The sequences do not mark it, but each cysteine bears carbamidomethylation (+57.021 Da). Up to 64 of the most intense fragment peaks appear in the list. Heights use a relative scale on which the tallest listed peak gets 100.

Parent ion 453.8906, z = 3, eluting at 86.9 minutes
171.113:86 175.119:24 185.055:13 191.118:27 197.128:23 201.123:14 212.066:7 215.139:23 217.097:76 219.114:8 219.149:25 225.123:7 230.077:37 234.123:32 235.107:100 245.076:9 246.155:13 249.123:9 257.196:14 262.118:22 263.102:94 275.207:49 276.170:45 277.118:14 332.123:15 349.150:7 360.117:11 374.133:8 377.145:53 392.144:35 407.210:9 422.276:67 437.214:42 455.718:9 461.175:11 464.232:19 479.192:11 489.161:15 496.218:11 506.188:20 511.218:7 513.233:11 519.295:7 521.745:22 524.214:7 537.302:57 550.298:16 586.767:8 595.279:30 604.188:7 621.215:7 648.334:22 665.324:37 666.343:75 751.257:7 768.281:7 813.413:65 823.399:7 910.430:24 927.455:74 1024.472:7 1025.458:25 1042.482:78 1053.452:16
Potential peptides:
1) AVFDNFEDFKK, probability 99%
PTMs: none | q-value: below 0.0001 | Species: Ruegeria pomeroyi | Neutral mass: 1358.650 Da | Stretches of unproven order: A1-V2
Peak assignments: 171.113 b2, 230.077 internal DN, 234.123 internal NF-CO, 235.107 internal FD-CO, 245.076 internal ED, 249.123 internal FE-CO, 257.196 y2-H2O, 262.118 internal NF, 263.102 internal FD, 275.207 y2, 276.170 internal FK, 277.118 internal FE, 374.133 internal FED-H2O, 377.145 internal FDN, 392.144 internal FED, 407.210 y6²⁺, 422.276 y3, 455.718 y7-NH3²⁺, 464.232 y7²⁺, 506.188 internal DNFE, 513.233 y8-NH3²⁺, 519.295 y4-H2O, 521.745 y8²⁺, 524.214 internal FDNF, 537.302 y4, 586.767 y9-NH3²⁺, 595.279 y9²⁺, 648.334 y5-H2O, 666.343 y5, 813.413 y6, 910.430 y7-NH3, 927.455 y7, 1024.472 y8-H2O, 1025.458 y8-NH3, 1042.482 y8

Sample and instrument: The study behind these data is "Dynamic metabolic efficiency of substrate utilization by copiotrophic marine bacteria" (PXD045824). The study covers Alteromonas macleodii and Ruegeria pomeroyi DSS-3. The digesting enzyme was trypsin. Instrument of acquisition: Orbitrap Fusion.